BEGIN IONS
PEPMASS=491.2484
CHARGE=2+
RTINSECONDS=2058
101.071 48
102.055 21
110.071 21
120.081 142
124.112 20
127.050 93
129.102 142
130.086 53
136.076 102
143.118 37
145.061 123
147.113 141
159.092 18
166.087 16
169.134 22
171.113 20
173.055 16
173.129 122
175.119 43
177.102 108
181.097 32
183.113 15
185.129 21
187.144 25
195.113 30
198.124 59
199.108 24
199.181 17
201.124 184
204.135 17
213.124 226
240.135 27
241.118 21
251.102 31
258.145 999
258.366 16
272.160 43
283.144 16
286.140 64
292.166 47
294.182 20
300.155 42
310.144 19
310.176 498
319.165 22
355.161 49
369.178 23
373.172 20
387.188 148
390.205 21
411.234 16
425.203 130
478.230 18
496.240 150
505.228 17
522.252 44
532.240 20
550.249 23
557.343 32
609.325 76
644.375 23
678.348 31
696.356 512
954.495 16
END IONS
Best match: [Carbamidomethyl]-DISLADYK (confidence 70%) or D[Carbamidomethyl]ISLADYK (confidence 20%)
The fragments leave the site open.
Protein match: Peroxiredoxin-1 (PRDX1, F6S6J4); Protein positions: 28-35; Protein's organism: Equus caballus; Precursor neutral mass: 980.482 Da
Interpreted peaks (first sequence): y1-H2O at 129.10, y1-NH3 at 130.09, imm. Y at 136.08, a1 at 145.06, y1 at 147.11, b1 at 173.06, internal IS-CO at 173.13, internal IS-H2O at 183.11, internal LA at 185.13, internal IS at 201.12, a2 at 258.15, internal SLA at 272.16, b2 at 286.14, y2-H2O at 292.17, internal LAD at 300.16, y2 at 310.18, b3-H2O at 355.16, b3 at 373.17, internal SLAD at 387.19, y3 at 425.20, y4-H2O at 478.23, y4 at 496.24, y5 at 609.33, y6-H2O at 678.35, y6 at 696.36

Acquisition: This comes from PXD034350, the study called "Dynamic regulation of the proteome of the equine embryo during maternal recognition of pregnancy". Sample species: Equus caballus. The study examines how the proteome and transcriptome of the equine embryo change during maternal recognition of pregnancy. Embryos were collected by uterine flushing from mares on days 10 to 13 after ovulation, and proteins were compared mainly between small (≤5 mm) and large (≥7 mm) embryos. Sample details: material: embryo (conceptus). The protease used was trypsin. Acquired on Q Exactive HF with HCD.